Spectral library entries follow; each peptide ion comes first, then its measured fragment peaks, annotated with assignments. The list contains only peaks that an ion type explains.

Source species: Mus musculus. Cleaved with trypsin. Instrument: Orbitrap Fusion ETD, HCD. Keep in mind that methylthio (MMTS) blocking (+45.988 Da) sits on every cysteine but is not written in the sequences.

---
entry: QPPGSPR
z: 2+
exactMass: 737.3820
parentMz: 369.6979
m_z: [157.108, 158.092, 175.119, 255.145, 272.174, 513.271]
RelativeIntensity: [11, 19, 100, 11, 8, 11]
ion: ["y1-H2O+", "y1-NH3+", "y1+", "y2-NH3+", "y2+", "y5+"]
Est. probability: 0.90

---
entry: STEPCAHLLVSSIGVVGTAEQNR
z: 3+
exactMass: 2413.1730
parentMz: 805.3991
m_z: [171.076, 175.118, 201.123, 417.221, 546.264, 617.300, 681.325, 718.349, 757.360, 775.371, 856.427, 857.416, 874.439, 885.366, 998.449, 1012.523, 1030.531, 1097.514, 1441.689]
RelativeIntensity: [8, 11, 10, 12, 14, 17, 8, 23, 13, 100, 8, 7, 47, 10, 15, 10, 36, 18, 15]
ion: ["b2-H2O+", "y1+", "SI internal", "y3+", "y4+", "y5+", "PCAHLL internal", "y6+", "y7-H2O+", "y7+", "y8-H2O+", "y8-NH3+", "y8+", "b8+", "b9+", "y10-H2O+", "y10+", "b10+", "b14+"]
Est. probability: 0.99

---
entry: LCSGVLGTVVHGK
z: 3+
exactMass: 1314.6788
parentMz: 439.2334
m_z: [129.102, 130.086, 147.113, 204.134, 235.094, 244.129, 323.184, 341.194, 539.332, 640.380, 679.390, 697.402, 792.471, 810.485]
RelativeIntensity: [96, 48, 82, 36, 49, 35, 24, 100, 27, 24, 27, 98, 23, 65]
ion: ["y1-H2O+", "y1-NH3+", "y1+", "y2+", "a2+", "SGV internal", "y3-H2O+", "y3+", "y5+", "y6+", "y7-H2O+", "y7+", "y8-H2O+", "y8+"]
Est. probability: 0.99

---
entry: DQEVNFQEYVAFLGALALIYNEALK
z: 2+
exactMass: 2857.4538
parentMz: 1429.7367
m_z: [227.066, 244.093, 373.137, 472.211, 574.319, 733.314, 737.388, 850.481, 963.551, 1034.583, 1147.690, 1275.739, 1276.738, 1535.893, 1606.920]
RelativeIntensity: [24, 61, 65, 39, 48, 31, 83, 37, 38, 48, 32, 85, 100, 31, 36]
ion: ["b2-NH3+", "b2+", "b3+", "b4+", "y5+", "b6+", "y6+", "y7+", "y8+", "y9+", "y10+", "y12+", "y12+ iso1", "y14+", "y15+"]
Est. probability: 0.99

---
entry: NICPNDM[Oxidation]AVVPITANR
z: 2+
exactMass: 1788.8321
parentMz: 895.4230
m_z: [175.119, 200.139, 212.102, 228.134, 327.130, 360.199, 377.129, 461.248, 474.167, 476.129, 545.203, 644.274, 654.361, 671.385, 675.364, 707.363, 770.454, 869.523, 940.559, 1023.596, 1087.597, 1138.625, 1202.625, 1349.725, 1413.721, 1498.721]
RelativeIntensity: [4, 21, 5, 16, 8, 4, 6, 10, 5, 4, 8, 7, 5, 100, 4, 17, 46, 23, 22, 8, 8, 8, 7, 20, 15, 4]
ion: ["y1+", "a2+", "PN internal", "b2+", "PND internal", "y3+", "b3+", "y4+", "PNDM[Oxidation] internal", "CPND internal", "PNDM[Oxidation]A internal", "PNDM[Oxidation]AV internal", "y6-NH3+", "y6+", "y13-CH4SO++", "y13++", "y7+", "y8+", "y9+", "y10-CH4SO+", "y10+", "y11-CH4SO+", "y11+", "y13-CH4SO+", "y13+", "y14-CH4SO+"]
Est. probability: 0.99